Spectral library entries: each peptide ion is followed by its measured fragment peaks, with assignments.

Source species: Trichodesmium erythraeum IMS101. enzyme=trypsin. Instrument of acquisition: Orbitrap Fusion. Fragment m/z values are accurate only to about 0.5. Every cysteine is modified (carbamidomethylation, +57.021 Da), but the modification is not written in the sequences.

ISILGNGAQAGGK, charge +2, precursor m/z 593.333
129.2	36	y1-H2O
136.1	21	?
143.1	17	?
147.1	19	y1
173.2	40	a2
175.1	27	?
199.1	16	?
201.1	37	b2
221.1	36	?
226.1	20	?
239.1	17	?
243.2	17	y3-H2O
258.0	19	?
261.1	16	y3
285.0	62	?
285.8	17	?
296.2	31	b3-H2O
299.0	18	?
314.3	15	b3
332.1	36	y4
355.0	100	?
356.0	55	?
399.3	14	a4
411.1	14	?
428.2	17	?
442.2	16	y5-H2O
443.3	21	?
449.6	15	?
457.1	17	?
460.2	15	y5
470.2	19	?
475.5	15	?
482.1	27	?
508.2	21	?
509.3	22	?
527.2	30	?
531.2	21	y6
538.1	15	?
544.2	15	?
546.5	15	?
555.2	15	?
561.3	23	?
562.3	20	?
580.8	15	?
588.2	29	y7
602.2	14	?
611.4	16	?
688.4	15	?
698.4	15	a8
702.3	21	y8
741.4	24	?
742.3	26	y9-NH3
759.4	99	y9
760.3	66	?
761.3	20	?
766.3	14	?
787.4	19	?
855.5	16	?
872.4	52	y10
873.4	45	?
874.4	30	?
895.4	16	?
1056.5	18	?
1057.6	26	?
Estimated probability: 99%

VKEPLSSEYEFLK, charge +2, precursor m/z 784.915
128.9	46	?
129.2	100	?
147.1	34	y1
175.1	36	?
228.2	42	b2
260.2	32	y2
274.0	29	?
284.1	27	?
286.1	69	?
298.1	28	?
299.2	29	?
357.1	45	b3
385.1	28	?
394.1	31	?
429.2	29	?
442.2	34	?
491.1	29	?
494.2	54	?
496.3	28	?
536.2	33	y4
537.2	52	?
548.0	30	?
548.5	36	?
556.3	37	?
568.1	54	?
568.7	31	?
592.2	29	?
599.5	31	?
606.8	29	y10++
620.6	52	?
625.2	33	?
626.2	56	?
635.5	40	?
646.3	37	?
647.2	63	?
649.0	62	?
657.3	28	?
658.4	31	?
662.2	33	?
676.4	43	?
677.3	31	?
682.6	31	?
687.2	30	?
695.9	29	?
699.2	37	y5
701.3	41	?
708.3	38	?
714.2	28	?
717.9	74	?
721.3	29	?
721.8	56	?
726.0	38	?
732.9	28	?
738.9	29	?
742.6	60	?
805.2	34	?
849.6	49	?
935.4	33	?
1002.5	29	y8
1017.8	50	?
1066.3	29	?
1212.5	100	y10
1213.5	50	y10 M+1
1324.5	28	y11-NH3
Estimated probability: 99%